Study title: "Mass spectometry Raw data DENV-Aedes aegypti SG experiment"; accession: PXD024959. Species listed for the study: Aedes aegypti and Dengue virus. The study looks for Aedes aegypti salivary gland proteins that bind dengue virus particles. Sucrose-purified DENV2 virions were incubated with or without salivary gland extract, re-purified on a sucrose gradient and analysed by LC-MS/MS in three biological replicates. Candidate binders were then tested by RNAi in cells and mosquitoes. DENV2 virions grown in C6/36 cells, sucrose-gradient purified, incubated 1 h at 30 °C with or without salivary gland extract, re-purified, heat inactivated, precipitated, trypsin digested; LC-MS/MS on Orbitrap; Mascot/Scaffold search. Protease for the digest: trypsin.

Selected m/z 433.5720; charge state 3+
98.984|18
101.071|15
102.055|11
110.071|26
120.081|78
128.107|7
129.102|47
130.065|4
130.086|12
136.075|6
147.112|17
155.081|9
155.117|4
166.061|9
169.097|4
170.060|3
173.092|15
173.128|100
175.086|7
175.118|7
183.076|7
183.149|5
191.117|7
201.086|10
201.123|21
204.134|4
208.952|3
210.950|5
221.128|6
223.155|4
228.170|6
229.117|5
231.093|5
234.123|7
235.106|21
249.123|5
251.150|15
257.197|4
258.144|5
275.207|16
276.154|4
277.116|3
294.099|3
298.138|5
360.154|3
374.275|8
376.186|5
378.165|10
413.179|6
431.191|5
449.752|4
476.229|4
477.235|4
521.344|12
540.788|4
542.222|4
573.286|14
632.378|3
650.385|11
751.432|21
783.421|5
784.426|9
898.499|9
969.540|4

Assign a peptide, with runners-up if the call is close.
TVEAFTEFVKK, 0.99

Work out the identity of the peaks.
{"173.128": "a2", "120.081": "imm(F)", "129.102": "y1-H2O", "201.123": "b2", "751.432": "y6", "147.112": "y1", "275.207": "y2", "173.092": "int(EA-CO)", "130.086": "y1-NH3", "521.344": "y4", "102.055": "imm(E)", "650.385": "y5", "201.086": "int(EA)", "378.165": "int(FTE)", "898.499": "y7", "374.275": "y3", "183.076": "int(EA-H2O)", "221.128": "int(FT-CO)", "228.170": "int(VK)", "249.123": "int(FT)", "376.186": "int(EFV)", "229.117": "int(VE)", "477.235": "int(TEFV)", "449.752": "y7^2", "257.197": "y2-H2O", "540.788": "y9-H2O^2", "969.540": "y8", "277.116": "int(EF)", "360.154": "int(FTE-H2O)", "632.378": "y5-H2O"}